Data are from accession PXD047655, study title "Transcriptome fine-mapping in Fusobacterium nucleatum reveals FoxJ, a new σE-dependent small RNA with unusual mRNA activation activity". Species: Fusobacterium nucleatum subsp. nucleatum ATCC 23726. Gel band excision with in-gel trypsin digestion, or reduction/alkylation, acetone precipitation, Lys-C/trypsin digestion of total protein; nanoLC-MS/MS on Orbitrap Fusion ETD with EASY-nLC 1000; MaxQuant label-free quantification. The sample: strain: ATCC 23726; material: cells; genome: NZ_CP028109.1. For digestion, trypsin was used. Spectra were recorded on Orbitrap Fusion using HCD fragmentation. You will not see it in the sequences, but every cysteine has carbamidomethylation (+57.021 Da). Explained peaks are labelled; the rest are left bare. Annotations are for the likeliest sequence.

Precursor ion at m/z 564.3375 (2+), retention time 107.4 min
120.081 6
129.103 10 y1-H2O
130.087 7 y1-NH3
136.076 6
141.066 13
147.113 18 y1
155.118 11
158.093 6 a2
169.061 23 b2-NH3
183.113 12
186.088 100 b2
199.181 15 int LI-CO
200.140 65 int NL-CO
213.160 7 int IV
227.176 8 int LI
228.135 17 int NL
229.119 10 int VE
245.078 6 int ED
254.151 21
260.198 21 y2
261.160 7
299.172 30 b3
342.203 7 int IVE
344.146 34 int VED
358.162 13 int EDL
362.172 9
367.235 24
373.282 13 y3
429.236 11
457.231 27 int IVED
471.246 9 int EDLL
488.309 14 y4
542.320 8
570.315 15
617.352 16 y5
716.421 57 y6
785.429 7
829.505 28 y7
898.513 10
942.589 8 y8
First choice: ANLIVEDLLK
Assignment confidence: secure, 99%
Modifications: none | Theoretical neutral mass: 1126.6598 Da | Error: +0.6 ppm | Explained intensity: 78% | Protein: 1-deoxy-D-xylulose-5-phosphate synthase (dxs, D5RBB8) | Location: 573-582 | Organism: Fusobacterium nucleatum | Precursor neutral mass: 1126.660 Da